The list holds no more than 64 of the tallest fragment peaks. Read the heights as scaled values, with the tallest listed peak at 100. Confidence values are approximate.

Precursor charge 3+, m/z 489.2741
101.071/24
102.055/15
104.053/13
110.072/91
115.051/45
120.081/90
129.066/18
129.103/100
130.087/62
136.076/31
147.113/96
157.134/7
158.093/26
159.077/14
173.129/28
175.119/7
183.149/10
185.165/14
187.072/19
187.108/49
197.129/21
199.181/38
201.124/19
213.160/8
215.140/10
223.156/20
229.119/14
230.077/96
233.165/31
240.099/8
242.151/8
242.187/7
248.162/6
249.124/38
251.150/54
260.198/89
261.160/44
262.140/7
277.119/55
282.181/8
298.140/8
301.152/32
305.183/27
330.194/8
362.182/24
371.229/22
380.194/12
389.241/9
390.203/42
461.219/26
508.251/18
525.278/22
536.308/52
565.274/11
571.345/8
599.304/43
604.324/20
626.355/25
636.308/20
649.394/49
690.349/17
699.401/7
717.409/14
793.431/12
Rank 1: HLEQQLIDALGTK
Probability: 0.99
Modified residues: none
Monoisotopic mass: 1464.7936 Da
Error: +4.7 ppm
Explained intensity: 34%
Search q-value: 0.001
Observed mass: 1464.800 Da
Stretches of unproven order: H1-L2, D8-L10
Peak identities: y1 +K (147.113); y2 +T (248.162); y3 +G (305.183); y6 +DAL (604.324); y7 +I (717.409); b2 +HL (251.150); b3 +E (380.194); b4 +Q (508.251); b5 +Q (636.308); y1-18 (129.103); y1-17 (130.087); y4-17^2+ (201.124); y7-18 (699.401); b3-18 (362.182); a2 (223.156); ALG internal (242.151); Q immonium (101.071); E immonium (102.055); H immonium (110.072)

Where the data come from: Sample conditions: material: cell pellet. Digestion was done with trypsin. For these measurements the instrument was Q Exactive.